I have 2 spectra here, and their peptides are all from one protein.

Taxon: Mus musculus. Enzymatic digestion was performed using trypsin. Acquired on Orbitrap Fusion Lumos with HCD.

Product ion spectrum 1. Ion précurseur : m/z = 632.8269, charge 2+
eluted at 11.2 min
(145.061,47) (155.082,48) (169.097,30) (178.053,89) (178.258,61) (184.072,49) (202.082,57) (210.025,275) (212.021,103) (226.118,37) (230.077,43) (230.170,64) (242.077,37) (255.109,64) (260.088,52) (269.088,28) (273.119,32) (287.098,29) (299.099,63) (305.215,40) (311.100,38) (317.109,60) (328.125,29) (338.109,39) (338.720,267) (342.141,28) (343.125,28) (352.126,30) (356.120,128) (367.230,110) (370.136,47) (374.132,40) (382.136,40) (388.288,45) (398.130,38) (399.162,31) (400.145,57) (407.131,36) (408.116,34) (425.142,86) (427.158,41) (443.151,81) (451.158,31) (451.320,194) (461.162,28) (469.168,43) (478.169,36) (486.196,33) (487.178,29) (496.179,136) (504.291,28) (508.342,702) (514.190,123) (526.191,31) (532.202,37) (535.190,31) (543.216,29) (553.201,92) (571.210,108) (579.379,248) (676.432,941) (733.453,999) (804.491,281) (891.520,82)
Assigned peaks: y5 = 733.453; y4 = 676.432; y2 = 508.342; y6 = 804.491; y3 = 579.379; y1 = 451.320; b5-H2O = 356.120; b7-H2O = 514.190; b8-H2O = 571.210; y7 = 891.520; b6-H2O = 443.151; b4-H2O = 299.099; b4 = 317.109; GGS internal = 202.082; b3 = 260.088; GGS-H2O internal = 184.072; GP internal = 155.082; b2 = 145.061; GDG internal = 230.077; cleaved tag = 305.215; b5 = 374.132; AGP internal = 226.118; b7 = 532.202; b3-H2O = 242.077; GGSA internal = 273.119; PA internal = 169.097; GDGG internal = 287.098; b6 = 461.162
Match: SGDGGSAGPAGK[TMTpro] (almost certain)

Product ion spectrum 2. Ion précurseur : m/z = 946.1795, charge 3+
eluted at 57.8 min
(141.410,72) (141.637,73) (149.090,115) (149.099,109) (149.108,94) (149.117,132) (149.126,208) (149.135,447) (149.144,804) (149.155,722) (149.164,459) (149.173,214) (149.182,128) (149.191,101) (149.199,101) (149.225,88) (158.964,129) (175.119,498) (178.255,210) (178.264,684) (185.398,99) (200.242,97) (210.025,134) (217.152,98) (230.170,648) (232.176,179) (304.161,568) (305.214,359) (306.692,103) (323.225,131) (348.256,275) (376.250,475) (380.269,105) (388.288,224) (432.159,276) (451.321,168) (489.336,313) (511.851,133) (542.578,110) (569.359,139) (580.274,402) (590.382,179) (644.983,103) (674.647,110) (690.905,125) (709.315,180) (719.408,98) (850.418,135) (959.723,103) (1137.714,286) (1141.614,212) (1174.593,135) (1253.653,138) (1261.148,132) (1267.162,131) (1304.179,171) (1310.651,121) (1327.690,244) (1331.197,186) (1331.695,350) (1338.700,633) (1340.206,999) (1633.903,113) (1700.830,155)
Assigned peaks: y2 = 304.161; y1 = 175.119; b1 = 376.250; y4 = 580.274; cleaved tag = 305.214; b14²⁺ = 1331.695; b2 = 489.336; b5 = 1137.714; a1 = 348.256; y7 = 1327.690; y6 = 1141.614; y5 = 709.315; b3 = 590.382; b5²⁺ = 569.359; y13²⁺ = 1174.593; y10²⁺ = 850.418; b4²⁺ = 511.851; b7²⁺ = 690.905; y7-NH3 = 1310.651
Match: [TMTpro]-AITK[TMTpro]DENEWK[TMTpro]EFEQ[Deamidated]R (almost certain)

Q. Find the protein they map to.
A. Protein CDV3 (Cdv3, Q4VAA2).

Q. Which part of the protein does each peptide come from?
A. SGDGGSAGPAGK (90-101), AITKDENEWKEFEQR (102-116).

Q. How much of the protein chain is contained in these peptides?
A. Covered: 27 of 281 residues = 10%.